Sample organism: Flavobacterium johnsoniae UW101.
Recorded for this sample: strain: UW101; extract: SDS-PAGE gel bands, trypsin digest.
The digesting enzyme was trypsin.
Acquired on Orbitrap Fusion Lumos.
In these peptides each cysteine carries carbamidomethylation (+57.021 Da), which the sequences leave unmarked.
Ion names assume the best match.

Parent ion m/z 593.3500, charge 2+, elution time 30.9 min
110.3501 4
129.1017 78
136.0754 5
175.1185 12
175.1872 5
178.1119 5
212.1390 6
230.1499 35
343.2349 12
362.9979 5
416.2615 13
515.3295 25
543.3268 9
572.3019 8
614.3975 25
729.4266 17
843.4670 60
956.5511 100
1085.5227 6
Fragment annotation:
- y1 +R, 175.1185
- y4 +GLA, 416.2615
- y5 +V, 515.3295
- y6 +V, 614.3975
- y7 +D, 729.4266
- y8 +N, 843.4670
- y9 +L, 956.5511
- b2 +TK, 230.1499
- b3 +L, 343.2349
- b5 +ND, 572.3019
- b2-H2O, 212.1390
Top hit: TKLNDVVGLAR (confidence 0.99)
Modifications: none | Formula: C51H92N16O16 | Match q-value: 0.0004 | Protein: NADH-quinone oxidoreductase subunit B (nuoB, A5FKI9) | Precursor neutral mass: 1184.685 Da | Termini: one end was not made by the enzyme